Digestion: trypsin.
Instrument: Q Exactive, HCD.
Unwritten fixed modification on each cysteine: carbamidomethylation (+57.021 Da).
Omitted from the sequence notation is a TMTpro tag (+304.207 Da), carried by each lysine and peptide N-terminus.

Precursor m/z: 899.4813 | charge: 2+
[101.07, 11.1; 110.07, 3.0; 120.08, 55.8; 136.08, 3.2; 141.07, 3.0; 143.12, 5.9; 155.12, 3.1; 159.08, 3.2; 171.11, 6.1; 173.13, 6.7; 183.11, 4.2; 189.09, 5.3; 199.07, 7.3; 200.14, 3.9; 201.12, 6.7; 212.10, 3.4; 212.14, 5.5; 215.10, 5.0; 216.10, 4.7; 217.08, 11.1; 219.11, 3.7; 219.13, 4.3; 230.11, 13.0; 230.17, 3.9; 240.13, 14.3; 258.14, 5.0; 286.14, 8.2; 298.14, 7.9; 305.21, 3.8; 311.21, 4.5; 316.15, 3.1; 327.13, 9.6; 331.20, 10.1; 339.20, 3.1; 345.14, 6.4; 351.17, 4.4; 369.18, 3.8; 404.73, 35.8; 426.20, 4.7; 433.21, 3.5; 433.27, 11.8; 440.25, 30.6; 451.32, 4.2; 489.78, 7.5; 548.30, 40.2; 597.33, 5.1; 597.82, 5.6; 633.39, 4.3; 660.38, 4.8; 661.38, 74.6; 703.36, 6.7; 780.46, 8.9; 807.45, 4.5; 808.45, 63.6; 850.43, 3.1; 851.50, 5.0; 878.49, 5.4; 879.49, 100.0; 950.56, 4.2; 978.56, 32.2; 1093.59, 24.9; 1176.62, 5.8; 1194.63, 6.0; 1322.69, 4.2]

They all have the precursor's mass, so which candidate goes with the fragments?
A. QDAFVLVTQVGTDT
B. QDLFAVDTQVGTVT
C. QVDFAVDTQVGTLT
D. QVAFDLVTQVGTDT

B, QDLFAVDTQVGTVT.

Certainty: 0.99
Interpreted peaks:
101.07  imm(Q)
120.08  imm(F)
141.07  int GT-H2O
143.12  int AV-CO
159.08  int GT
171.11  int AV
189.09  int DT-CO
199.07  int DT-H2O
201.12  y2-H2O
212.10  int TQ-H2O
215.10  int VD
217.08  int DT
219.11  int FA
219.13  y2
230.11  int TQ
240.13  int VGT-H2O
258.14  int VGT
286.14  int AVD
298.14  int VDT-H2O
305.21  cleaved tag
316.15  int VDT
327.13  int DTQ-H2O
345.14  int DTQ
433.21  int FAVD
433.27  b1
548.30  b2
633.39  a3
661.38  b3
780.46  a4
808.45  b4
851.50  a5
879.49  b5
950.56  a6
978.56  b6
1093.59  b7
1176.62  b8-H2O
1194.63  b8
1322.69  b9